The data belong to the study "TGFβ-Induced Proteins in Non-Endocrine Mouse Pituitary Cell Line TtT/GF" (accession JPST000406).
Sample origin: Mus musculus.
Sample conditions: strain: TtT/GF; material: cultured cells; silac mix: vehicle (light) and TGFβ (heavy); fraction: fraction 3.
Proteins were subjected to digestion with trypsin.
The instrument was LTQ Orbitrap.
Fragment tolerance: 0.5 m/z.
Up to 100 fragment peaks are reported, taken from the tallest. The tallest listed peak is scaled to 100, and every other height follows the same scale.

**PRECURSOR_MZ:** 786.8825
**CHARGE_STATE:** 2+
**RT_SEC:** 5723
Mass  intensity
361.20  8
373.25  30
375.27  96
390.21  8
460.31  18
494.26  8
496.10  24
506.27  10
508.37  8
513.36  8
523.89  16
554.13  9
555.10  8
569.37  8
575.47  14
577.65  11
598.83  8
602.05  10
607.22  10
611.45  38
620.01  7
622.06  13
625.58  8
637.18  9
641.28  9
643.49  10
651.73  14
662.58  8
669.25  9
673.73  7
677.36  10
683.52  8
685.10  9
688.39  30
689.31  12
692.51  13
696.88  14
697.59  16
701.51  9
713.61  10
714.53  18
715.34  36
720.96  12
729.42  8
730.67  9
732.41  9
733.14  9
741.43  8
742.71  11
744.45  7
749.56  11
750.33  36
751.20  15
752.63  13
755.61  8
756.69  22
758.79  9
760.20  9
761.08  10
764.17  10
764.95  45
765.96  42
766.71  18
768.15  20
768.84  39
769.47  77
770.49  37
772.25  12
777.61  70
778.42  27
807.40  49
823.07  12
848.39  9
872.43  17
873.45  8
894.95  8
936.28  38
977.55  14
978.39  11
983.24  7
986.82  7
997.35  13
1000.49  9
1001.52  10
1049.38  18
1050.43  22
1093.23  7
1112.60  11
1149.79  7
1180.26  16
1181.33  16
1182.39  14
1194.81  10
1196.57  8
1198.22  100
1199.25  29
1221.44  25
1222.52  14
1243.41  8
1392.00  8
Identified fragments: y3+ = 375.27, y4+ = 506.27, y6+ = 750.33, y7+ = 807.40, y8+ = 936.28, y9+ = 1049.38, y10+ = 1196.57, y10++ = 598.83, b4+ = 523.89, b5+ = 637.18, b7+ = 823.07, b10+ = 1198.22, b5-NH3+ = 620.01, b10-H2O+ = 1180.26, b10-NH3+ = 1181.33, a4+ = 496.10, parent-H2O++ = 777.61, y6+ isotope = 751.20, b10-NH3+ isotope = 1182.39, b10+ isotope = 1199.25
Possible identities: {"NDFFLEGPFMPPR[Label:13C(6)]": "99%"}
Share of listed intensity explained: 34% | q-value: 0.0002 | Protein: Eukaryotic translation initiation factor 4 gamma 2 (Eif4g2, G3XA17) | Location: 347-359 | Taxon: Mus musculus | Neutral mass: 1571.750 Da | Residues the ladder does not order: N1-F3, P8-F9, P11-R13